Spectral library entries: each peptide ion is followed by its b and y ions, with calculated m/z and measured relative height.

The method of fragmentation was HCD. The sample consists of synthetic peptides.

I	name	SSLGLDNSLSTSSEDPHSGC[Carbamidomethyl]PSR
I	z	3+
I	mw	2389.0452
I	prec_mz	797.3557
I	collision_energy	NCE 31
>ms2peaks
mz:175.071 | intensity:215 | assignment:b2,
mz:175.119 | intensity:358 | assignment:y1,
mz:262.151 | intensity:52 | assignment:y2,
mz:288.155 | intensity:99 | assignment:b3,
mz:345.177 | intensity:247 | assignment:b4,
mz:359.204 | intensity:382 | assignment:y3,
mz:400.677 | intensity:64 | assignment:y7(2+),
mz:449.203 | intensity:931 | assignment:y8(2+),
mz:458.261 | intensity:115 | assignment:b5,
mz:506.717 | intensity:40 | assignment:y9(2+),
mz:519.234 | intensity:29 | assignment:y4,
mz:573.288 | intensity:71 | assignment:b6,
mz:576.256 | intensity:268 | assignment:y5,
mz:614.754 | intensity:129 | assignment:y11(2+),
mz:658.270 | intensity:184 | assignment:y12(2+),
mz:663.288 | intensity:184 | assignment:y6,
mz:708.794 | intensity:36 | assignment:y13(2+),
mz:752.310 | intensity:508 | assignment:y14(2+),
mz:774.363 | intensity:25 | assignment:b8,
mz:800.347 | intensity:196 | assignment:y7,
mz:808.852 | intensity:224 | assignment:y15(2+),
mz:852.368 | intensity:158 | assignment:y16(2+),
mz:887.447 | intensity:10 | assignment:b9,
mz:897.400 | intensity:1000 | assignment:y8,
mz:909.390 | intensity:65 | assignment:y17(2+),
mz:966.903 | intensity:377 | assignment:y18(2+),
mz:1012.427 | intensity:121 | assignment:y9,
mz:1016.432 | intensity:67 | assignment:b20(2+),
mz:1023.445 | intensity:22 | assignment:y19(2+),
mz:1051.956 | intensity:81 | assignment:y20(2+),
mz:1064.958 | intensity:75 | assignment:b21(2+),
mz:1141.469 | intensity:126 | assignment:y10,
mz:1162.559 | intensity:44 | assignment:b12,
mz:1228.501 | intensity:153 | assignment:y11,
mz:1315.533 | intensity:37 | assignment:y12,
mz:1416.581 | intensity:11 | assignment:y13,
mz:1503.613 | intensity:121 | assignment:y14,
mz:1616.697 | intensity:34 | assignment:y15,
mz:1871.825 | intensity:35 | assignment:b19

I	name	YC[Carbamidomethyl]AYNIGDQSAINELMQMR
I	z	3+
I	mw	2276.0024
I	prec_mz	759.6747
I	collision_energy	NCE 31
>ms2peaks
mz:175.119 | intensity:324 | assignment:y1,
mz:306.159 | intensity:185 | assignment:y2,
mz:324.101 | intensity:269 | assignment:b2,
mz:395.138 | intensity:567 | assignment:b3,
mz:434.218 | intensity:351 | assignment:y3,
mz:553.278 | intensity:5 | assignment:y9(2+),
mz:558.202 | intensity:103 | assignment:b4,
mz:565.258 | intensity:712 | assignment:y4,
mz:672.245 | intensity:191 | assignment:b5,
mz:678.343 | intensity:458 | assignment:y5,
mz:785.329 | intensity:244 | assignment:b6,
mz:807.385 | intensity:420 | assignment:y6,
mz:860.411 | intensity:13 | assignment:y15(2+),
mz:921.428 | intensity:1000 | assignment:y7,
mz:957.377 | intensity:66 | assignment:b8,
mz:1034.512 | intensity:485 | assignment:y8,
mz:1085.436 | intensity:47 | assignment:b9,
mz:1105.549 | intensity:161 | assignment:y9,
mz:1172.468 | intensity:11 | assignment:b10,
mz:1192.581 | intensity:370 | assignment:y10,
mz:1243.505 | intensity:86 | assignment:b11,
mz:1435.667 | intensity:4 | assignment:y12,
mz:1492.688 | intensity:46 | assignment:y13

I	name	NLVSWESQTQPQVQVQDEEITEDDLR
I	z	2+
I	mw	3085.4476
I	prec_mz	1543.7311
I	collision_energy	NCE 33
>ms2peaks
mz:175.119 | intensity:344 | assignment:y1,
mz:228.134 | intensity:548 | assignment:b2,
mz:288.203 | intensity:683 | assignment:y2,
mz:327.203 | intensity:545 | assignment:b3,
mz:403.230 | intensity:477 | assignment:y3,
mz:414.235 | intensity:443 | assignment:b4,
mz:748.347 | intensity:552 | assignment:y6,
mz:1045.495 | intensity:379 | assignment:b9,
mz:1362.602 | intensity:635 | assignment:y11,
mz:1461.670 | intensity:387 | assignment:y12,
mz:1913.909 | intensity:1000 | assignment:y16

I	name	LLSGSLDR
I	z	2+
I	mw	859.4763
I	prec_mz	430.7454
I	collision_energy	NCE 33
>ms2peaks
mz:175.119 | intensity:233 | assignment:y1,
mz:227.175 | intensity:90 | assignment:b2,
mz:290.146 | intensity:19 | assignment:y2,
mz:403.230 | intensity:25 | assignment:y3,
mz:490.262 | intensity:31 | assignment:y4,
mz:547.283 | intensity:118 | assignment:y5,
mz:634.315 | intensity:1000 | assignment:y6,
mz:747.400 | intensity:168 | assignment:y7

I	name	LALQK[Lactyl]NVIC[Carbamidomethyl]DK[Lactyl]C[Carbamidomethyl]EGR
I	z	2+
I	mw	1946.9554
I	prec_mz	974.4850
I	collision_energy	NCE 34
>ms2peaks
mz:175.119 | intensity:588 | assignment:y1,
mz:185.128 | intensity:747 | assignment:b2,
mz:232.140 | intensity:518 | assignment:y2,
mz:298.213 | intensity:333 | assignment:b3,
mz:361.183 | intensity:206 | assignment:y3,
mz:426.271 | intensity:208 | assignment:b4,
mz:626.387 | intensity:168 | assignment:b5,
mz:740.430 | intensity:109 | assignment:b6,
mz:839.499 | intensity:125 | assignment:b7,
mz:1322.583 | intensity:1000 | assignment:y10

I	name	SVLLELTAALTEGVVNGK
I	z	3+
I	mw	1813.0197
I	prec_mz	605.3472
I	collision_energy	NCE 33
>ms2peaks
mz:147.113 | intensity:93 | assignment:y1,
mz:187.108 | intensity:931 | assignment:b2,
mz:204.134 | intensity:241 | assignment:y2,
mz:300.192 | intensity:375 | assignment:b3,
mz:318.177 | intensity:797 | assignment:y3,
mz:413.276 | intensity:51 | assignment:b4,
mz:417.246 | intensity:609 | assignment:y4,
mz:516.314 | intensity:152 | assignment:y5,
mz:542.318 | intensity:105 | assignment:b5,
mz:573.336 | intensity:996 | assignment:y6,
mz:655.403 | intensity:78 | assignment:b6,
mz:702.378 | intensity:608 | assignment:y7,
mz:756.450 | intensity:61 | assignment:b7,
mz:803.426 | intensity:1000 | assignment:y8,
mz:898.524 | intensity:178 | assignment:b9,
mz:916.510 | intensity:315 | assignment:y9,
mz:987.547 | intensity:261 | assignment:y10,
mz:1058.584 | intensity:113 | assignment:y11,
mz:1159.632 | intensity:133 | assignment:y12

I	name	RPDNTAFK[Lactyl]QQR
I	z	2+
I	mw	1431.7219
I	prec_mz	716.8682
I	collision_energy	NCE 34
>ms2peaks
mz:175.119 | intensity:338 | assignment:y1,
mz:254.161 | intensity:260 | assignment:b2,
mz:303.178 | intensity:52 | assignment:y2,
mz:369.188 | intensity:801 | assignment:b3,
mz:431.236 | intensity:36 | assignment:y3,
mz:483.231 | intensity:60 | assignment:b4,
mz:501.754 | intensity:33 | assignment:b8(2+),
mz:565.783 | intensity:13 | assignment:b9(2+),
mz:584.279 | intensity:49 | assignment:b5,
mz:629.812 | intensity:20 | assignment:b10(2+),
mz:631.352 | intensity:43 | assignment:y4,
mz:638.818 | intensity:60 | assignment:y10(2+),
mz:655.316 | intensity:99 | assignment:b6,
mz:778.421 | intensity:68 | assignment:y5,
mz:802.384 | intensity:261 | assignment:b7,
mz:849.458 | intensity:92 | assignment:y6,
mz:950.505 | intensity:95 | assignment:y7,
mz:1002.500 | intensity:249 | assignment:b8,
mz:1064.548 | intensity:1000 | assignment:y8,
mz:1130.559 | intensity:163 | assignment:b9,
mz:1179.575 | intensity:314 | assignment:y9,
mz:1258.617 | intensity:149 | assignment:b10,
mz:1276.628 | intensity:524 | assignment:y10

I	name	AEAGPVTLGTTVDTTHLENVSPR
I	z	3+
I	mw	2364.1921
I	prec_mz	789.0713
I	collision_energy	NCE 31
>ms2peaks
mz:175.119 | intensity:578 | assignment:y1,
mz:201.087 | intensity:684 | assignment:b2,
mz:272.124 | intensity:154 | assignment:b3,
mz:272.172 | intensity:118 | assignment:y2,
mz:329.146 | intensity:229 | assignment:b4,
mz:359.204 | intensity:174 | assignment:y3,
mz:458.272 | intensity:48 | assignment:y4,
mz:476.254 | intensity:164 | assignment:y8(2+),
mz:525.267 | intensity:37 | assignment:b6,
mz:572.315 | intensity:129 | assignment:y5,
mz:577.302 | intensity:279 | assignment:y10(2+),
mz:626.314 | intensity:99 | assignment:b7,
mz:634.815 | intensity:53 | assignment:y11(2+),
mz:684.349 | intensity:163 | assignment:y12(2+),
mz:701.358 | intensity:325 | assignment:y6,
mz:734.873 | intensity:230 | assignment:y13(2+),
mz:739.398 | intensity:40 | assignment:b8,
mz:776.386 | intensity:90 | assignment:b16(2+),
mz:785.397 | intensity:232 | assignment:y14(2+),
mz:796.420 | intensity:101 | assignment:b9,
mz:813.908 | intensity:1000 | assignment:y15(2+),
mz:870.450 | intensity:361 | assignment:y16(2+),
mz:920.974 | intensity:660 | assignment:y17(2+),
mz:951.501 | intensity:149 | assignment:y8,
mz:970.508 | intensity:116 | assignment:y18(2+),
mz:1019.034 | intensity:78 | assignment:y19(2+),
mz:1047.545 | intensity:145 | assignment:y20(2+),
mz:1052.548 | intensity:26 | assignment:y9,
mz:1083.063 | intensity:51 | assignment:y21(2+),
mz:1097.584 | intensity:3 | assignment:b12,
mz:1153.596 | intensity:75 | assignment:y10,
mz:1268.623 | intensity:243 | assignment:y11,
mz:1367.691 | intensity:101 | assignment:y12,
mz:1414.706 | intensity:5 | assignment:b15,
mz:1468.739 | intensity:23 | assignment:y13,
mz:1551.765 | intensity:18 | assignment:b16,
mz:1569.787 | intensity:9 | assignment:y14,
mz:1626.808 | intensity:32 | assignment:y15,
mz:1739.892 | intensity:18 | assignment:y16,
mz:1840.940 | intensity:6 | assignment:y17